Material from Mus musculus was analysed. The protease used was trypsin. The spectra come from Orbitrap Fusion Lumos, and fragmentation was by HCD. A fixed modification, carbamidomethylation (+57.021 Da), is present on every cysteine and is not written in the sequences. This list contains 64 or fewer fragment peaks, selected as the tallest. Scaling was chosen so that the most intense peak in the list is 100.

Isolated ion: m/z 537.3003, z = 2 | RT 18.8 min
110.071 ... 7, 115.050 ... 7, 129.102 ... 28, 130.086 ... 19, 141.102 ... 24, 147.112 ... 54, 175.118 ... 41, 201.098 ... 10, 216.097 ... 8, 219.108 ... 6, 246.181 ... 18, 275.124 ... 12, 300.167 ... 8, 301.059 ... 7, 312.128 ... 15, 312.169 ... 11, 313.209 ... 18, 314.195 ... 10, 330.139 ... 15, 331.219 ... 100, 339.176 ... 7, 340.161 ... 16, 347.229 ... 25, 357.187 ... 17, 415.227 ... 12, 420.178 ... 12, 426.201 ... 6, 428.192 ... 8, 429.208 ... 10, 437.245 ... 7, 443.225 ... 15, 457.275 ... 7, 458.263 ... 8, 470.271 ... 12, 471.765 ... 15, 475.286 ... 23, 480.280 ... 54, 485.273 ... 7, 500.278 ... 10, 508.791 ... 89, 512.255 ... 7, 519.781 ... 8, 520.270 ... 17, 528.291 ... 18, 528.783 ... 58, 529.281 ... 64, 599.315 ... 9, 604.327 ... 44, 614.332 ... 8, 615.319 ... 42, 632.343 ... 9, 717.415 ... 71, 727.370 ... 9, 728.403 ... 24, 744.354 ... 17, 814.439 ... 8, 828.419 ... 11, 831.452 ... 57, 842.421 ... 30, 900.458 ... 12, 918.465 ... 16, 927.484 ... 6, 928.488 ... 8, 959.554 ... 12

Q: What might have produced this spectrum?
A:
1) K(gg)NLEQTVK, probability 0.99

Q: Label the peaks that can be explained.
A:
- 147.112: y1
- 246.181: y2
- 347.229: y3
- 475.286: y4
- 604.327: y5
- 717.415: y6
- 831.452: y7
- 357.187: b2
- 470.271: b3
- 599.315: b4
- 727.370: b5
- 828.419: b6
- 927.484: b7
- 129.102: y1-H2O
- 130.086: y1-NH3
- 457.275: y4-H2O
- 458.263: y4-NH3
- 814.439: y7-NH3
- 339.176: b2-H2O
- 340.161: b2-NH3
- 528.291: precursor-H2O^2
- 528.783: precursor-NH3^2
- 529.281: precursor-NH3^2 isotope
Probable co-eluting peptide: GGSQLSVDRR, 2+, precursor 537.79. Ions: b2 115.050, y1 175.118, b4 330.139, y2 331.219, b5 443.225, y5 632.343, b8 744.354